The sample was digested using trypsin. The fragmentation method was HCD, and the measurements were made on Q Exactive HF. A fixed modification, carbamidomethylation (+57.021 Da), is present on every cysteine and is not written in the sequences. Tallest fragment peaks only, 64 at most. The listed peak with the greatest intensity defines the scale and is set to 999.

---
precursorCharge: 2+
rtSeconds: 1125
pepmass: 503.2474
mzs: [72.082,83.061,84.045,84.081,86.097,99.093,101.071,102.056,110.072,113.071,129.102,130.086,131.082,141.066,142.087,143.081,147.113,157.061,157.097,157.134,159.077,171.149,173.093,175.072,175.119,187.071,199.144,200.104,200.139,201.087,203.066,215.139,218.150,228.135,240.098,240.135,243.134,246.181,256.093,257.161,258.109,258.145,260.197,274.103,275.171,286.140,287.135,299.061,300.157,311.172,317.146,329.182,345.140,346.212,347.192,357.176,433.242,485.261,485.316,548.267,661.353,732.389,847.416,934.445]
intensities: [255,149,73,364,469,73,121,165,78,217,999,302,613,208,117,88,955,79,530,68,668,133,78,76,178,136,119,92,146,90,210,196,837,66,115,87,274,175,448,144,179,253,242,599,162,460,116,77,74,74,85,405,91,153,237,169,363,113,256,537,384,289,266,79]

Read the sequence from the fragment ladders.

The precursor at m/z 503.2474, charge 2+, has a neutral mass of 1004.480 Da.

From the C-terminus, the y series, with water plus one proton (19.018) as its origin:
y1 147.113: +128.095 = K
y2 275.171: +128.058 = Q
y3 346.212: +71.041 = A
y4 433.242: +87.030 = S
y5 548.267: +115.025 = D
y6 661.353: +113.086 = L/I
y7 732.389: +71.036 = A
y8 847.416: +115.027 = D
y9 934.445: +87.029 = S
Last y ion to whole peptide (MH+): 71.04 = A

b series | from N-terminus | start H+ (1.007):
b2 159.077: +158.070 = tentatively A + S, or G + T, order unknown
b3 274.103: +115.026 = D
b4 345.140: +71.037 = A

The matched peptide is ASDALDSAQK, calculated mass 1004.477 Da. Note that the steps do not separate L from I.

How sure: confident
Interpreted peaks:
ion	m/z
imm Q-NH3	84.045
imm K-NH3	84.081
imm L/I	86.097
imm Q	101.071
y1-H2O	129.102
y1-NH3	130.086
a2	131.082
b2-H2O	141.066
y1	147.113
b2	159.077
internal SD-CO	175.072
internal DA	187.071
internal AQ	200.104
internal SD	203.066
b3-H2O	256.093
y2-H2O	257.161
y2-NH3	258.145
b3	274.103
y2	275.171
internal SAQ	287.135
internal DAL	300.157
a4	317.146
y3-NH3	329.182
b4	345.140
y3	346.212
y4	433.242
y5	548.267
y6	661.353
y7	732.389
y8	847.416
y9	934.445